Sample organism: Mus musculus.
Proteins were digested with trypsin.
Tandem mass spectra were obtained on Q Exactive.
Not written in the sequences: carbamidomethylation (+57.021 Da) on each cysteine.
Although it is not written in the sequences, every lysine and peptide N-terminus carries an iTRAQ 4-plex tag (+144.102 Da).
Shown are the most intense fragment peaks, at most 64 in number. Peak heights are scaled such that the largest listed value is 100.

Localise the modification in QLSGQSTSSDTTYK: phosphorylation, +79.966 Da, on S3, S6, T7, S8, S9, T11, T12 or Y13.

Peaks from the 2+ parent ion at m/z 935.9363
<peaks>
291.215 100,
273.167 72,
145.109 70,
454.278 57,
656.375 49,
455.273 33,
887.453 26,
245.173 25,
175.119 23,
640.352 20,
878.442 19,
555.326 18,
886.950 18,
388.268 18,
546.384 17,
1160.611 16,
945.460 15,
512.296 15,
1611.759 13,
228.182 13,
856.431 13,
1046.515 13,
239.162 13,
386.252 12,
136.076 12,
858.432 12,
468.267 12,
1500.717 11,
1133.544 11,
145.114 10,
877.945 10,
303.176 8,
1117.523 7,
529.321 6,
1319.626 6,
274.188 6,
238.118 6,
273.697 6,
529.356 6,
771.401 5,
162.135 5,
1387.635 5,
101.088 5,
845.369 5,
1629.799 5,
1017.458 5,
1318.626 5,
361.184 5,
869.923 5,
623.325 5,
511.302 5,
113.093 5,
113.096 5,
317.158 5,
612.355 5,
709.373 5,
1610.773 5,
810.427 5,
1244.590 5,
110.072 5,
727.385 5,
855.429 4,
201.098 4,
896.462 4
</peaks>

y(9) at 1133.544 and y(11) at 1318.626 will fit S3 but will not fit S6. The modification must be on S3, not on T7, to fit y(8) at 1046.515, y(9) at 1133.544 and y(11) at 1318.626. A fit to y(7) at 945.460, y(8) at 1046.515 and y(9) at 1133.544 is obtained with S3 and not with S8. Result: site S3, QLS(ph)GQSTSSDTTYK.

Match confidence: almost certain, 99%
Assignments:
immonium Y	136.076
whole tag	145.109
a(1)	245.173
b(1)	273.167
y(1)-NH3	274.188
y(1)	291.215
b(2)	386.252
y(2)	454.278
b(3)-H3PO4	455.273
b(4)-H3PO4	512.296
y(3)	555.326
b(5)-H3PO4	640.352
y(4)	656.375
b(6)-H3PO4	727.385
y(5)	771.401
y(6)	858.432
prec-H3PO4++	886.950
prec-H3PO4++ 13C	887.453
y(7)	945.460
y(8)	1046.515
b(10)-H3PO4	1117.523
y(9)	1133.544
y(11)	1318.626
b(12)-H3PO4	1319.626
y(12)-H3PO4	1387.635
y(13)-H3PO4	1500.717